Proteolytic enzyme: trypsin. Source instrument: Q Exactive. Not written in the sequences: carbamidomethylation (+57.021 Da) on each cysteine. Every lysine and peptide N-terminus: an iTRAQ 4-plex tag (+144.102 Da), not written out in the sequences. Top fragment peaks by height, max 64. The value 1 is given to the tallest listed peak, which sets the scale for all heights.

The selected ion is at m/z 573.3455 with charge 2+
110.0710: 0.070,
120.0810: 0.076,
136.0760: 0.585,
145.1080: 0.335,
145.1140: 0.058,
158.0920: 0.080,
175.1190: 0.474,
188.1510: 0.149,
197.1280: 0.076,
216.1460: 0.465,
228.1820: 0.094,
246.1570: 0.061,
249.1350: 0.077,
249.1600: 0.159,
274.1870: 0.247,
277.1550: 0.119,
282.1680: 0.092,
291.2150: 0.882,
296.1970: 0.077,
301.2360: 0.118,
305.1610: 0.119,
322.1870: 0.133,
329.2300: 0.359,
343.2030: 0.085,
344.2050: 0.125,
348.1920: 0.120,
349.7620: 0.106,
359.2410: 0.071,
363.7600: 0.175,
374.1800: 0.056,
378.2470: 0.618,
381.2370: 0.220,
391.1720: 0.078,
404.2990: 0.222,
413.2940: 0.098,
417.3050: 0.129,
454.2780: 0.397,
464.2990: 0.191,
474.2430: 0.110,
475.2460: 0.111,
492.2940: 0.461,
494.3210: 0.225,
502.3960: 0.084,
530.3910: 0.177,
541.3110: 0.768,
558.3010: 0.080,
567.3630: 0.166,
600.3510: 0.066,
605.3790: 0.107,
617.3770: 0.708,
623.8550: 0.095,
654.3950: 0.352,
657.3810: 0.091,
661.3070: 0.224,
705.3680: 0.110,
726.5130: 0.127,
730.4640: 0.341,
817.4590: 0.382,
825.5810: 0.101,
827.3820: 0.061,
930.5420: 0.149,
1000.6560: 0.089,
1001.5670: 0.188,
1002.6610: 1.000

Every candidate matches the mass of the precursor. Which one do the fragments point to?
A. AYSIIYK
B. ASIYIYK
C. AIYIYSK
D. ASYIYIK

AIYIYSK (C).

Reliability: 0.99
Fragment annotation:
291.22 → y1
378.25 → y2
541.31 → y3
654.40 → y4
817.46 → y5
930.54 → y6
216.15 → b1
329.23 → b2
492.29 → b3
605.38 → b4
274.19 → y1-NH3
188.15 → a1
301.24 → a2
464.30 → a3
249.16 → int(IY-CO)
277.16 → int(IY)
136.08 → immonium Y
145.11 → cleaved tag